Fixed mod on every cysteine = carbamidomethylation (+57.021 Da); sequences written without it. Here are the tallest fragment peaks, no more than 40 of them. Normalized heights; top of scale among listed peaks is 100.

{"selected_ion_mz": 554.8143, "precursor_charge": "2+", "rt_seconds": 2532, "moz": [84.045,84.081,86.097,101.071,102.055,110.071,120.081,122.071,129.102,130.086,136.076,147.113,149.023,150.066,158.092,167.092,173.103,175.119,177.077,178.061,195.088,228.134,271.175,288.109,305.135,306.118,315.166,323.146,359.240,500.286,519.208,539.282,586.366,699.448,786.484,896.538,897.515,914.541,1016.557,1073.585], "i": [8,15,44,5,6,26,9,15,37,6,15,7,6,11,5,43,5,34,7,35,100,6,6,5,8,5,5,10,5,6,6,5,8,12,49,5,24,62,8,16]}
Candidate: GHQSLNLALR
Confidence in the match: 99%
Elemental formula: C47H81N17O14; Error: -0.8 ppm; Backbone bonds with an ion: 6 of 9; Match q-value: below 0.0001; Species: Schistosoma mansoni; Neutral mass: 1107.614 Da; Order not fixed by the main ion series: G1-H2, N6-L7, A8-L9
What each peak is:
imm Q-17: 84.045
imm L/I: 86.097
imm Q: 101.071
imm H: 110.071
y1-17: 158.092
a2: 167.092
y1: 175.119
b2-18: 177.077
b2: 195.088
int LN: 228.134
y2-17: 271.175
b3-18: 305.135
b3-17: 306.118
int SLN: 315.166
b3: 323.146
y3: 359.240
y5: 586.366
y6: 699.448
y7: 786.484
y8-18: 896.538
y8-17: 897.515
y8: 914.541

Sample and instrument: Sample from Schistosoma mansoni. Sample conditions: material: male posterior third (back end); time: adult, 45 days after mouse infection; sex: male. The peptides result from digestion with trypsin.